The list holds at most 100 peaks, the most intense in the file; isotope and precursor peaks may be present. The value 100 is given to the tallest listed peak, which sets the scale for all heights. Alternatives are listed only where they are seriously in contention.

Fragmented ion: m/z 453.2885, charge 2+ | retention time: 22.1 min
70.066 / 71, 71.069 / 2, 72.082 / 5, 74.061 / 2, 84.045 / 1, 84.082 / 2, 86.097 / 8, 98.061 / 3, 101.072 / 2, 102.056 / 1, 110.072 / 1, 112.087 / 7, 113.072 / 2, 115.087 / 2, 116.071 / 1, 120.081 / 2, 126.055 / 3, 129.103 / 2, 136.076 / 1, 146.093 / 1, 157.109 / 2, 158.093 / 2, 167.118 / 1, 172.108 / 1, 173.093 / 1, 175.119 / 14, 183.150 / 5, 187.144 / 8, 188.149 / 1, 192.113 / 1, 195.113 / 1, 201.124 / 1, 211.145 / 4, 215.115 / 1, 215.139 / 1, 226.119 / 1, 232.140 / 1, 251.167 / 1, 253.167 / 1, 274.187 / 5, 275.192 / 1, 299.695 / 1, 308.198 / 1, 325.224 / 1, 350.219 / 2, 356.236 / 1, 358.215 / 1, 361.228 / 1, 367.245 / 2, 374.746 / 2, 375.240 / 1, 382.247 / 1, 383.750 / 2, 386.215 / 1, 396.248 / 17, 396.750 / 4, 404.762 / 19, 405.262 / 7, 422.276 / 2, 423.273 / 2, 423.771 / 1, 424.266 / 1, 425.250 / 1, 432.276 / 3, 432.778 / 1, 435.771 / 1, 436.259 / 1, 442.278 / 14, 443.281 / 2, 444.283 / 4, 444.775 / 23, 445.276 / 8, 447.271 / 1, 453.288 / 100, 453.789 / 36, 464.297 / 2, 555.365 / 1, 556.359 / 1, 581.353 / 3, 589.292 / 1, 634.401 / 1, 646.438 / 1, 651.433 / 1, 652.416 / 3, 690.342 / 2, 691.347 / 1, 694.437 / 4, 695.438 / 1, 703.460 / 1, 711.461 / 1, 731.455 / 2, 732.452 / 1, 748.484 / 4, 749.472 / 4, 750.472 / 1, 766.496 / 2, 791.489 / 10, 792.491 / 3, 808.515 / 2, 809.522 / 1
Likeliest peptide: PPIRPIGR [strong]
Modifications: none
Calculated mass: 904.5607 Da
Share of listed intensity explained: 80%
Observed mass: 904.562 Da
Order not fixed by the main ion series: P5-I6
Ions assigned:
70.066 imm. P
71.069 imm. P M+1
86.097 imm. L/I
112.087 imm. R-NH3
157.109 y1-H2O
158.093 y1-NH3
167.118 a2
175.119 y1
183.150 internal PI-CO
195.113 b2
211.145 internal PI
215.115 y2-NH3
232.140 y2
299.695 y5(2+)
308.198 b3
356.236 y6(2+)
367.245 internal PIR
396.248 y7-NH3(2+)
396.750 y7-NH3(2+) M+1
404.762 y7(2+)
405.262 y7(2+) M+1
424.266 y4-H2O
425.250 y4-NH3
442.278 y4
443.281 y4 M+1
444.283 prec-H2O(2+)
444.775 prec-NH3(2+)
445.276 prec-NH3(2+) M+1
447.271 b4-NH3
453.288 prec(2+)
453.789 prec(2+) M+1
464.297 b4
581.353 y5-NH3
634.401 internal PIRPIG
694.437 y6-NH3
695.438 y6-NH3 M+1
703.460 a7
711.461 y6
731.455 b7
732.452 b7 M+1
791.489 y7-NH3
792.491 y7-NH3 M+1
808.515 y7
809.522 y7 M+1

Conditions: Organism(s): Arabidopsis thaliana. Conditions of this sample: treatment: bait: anti-FLAG immunoprecipitation; extract: anti-FLAG immunoprecipitate. Cleavage enzyme: trypsin. MS2 spectra: HCD, acquired on Q Exactive.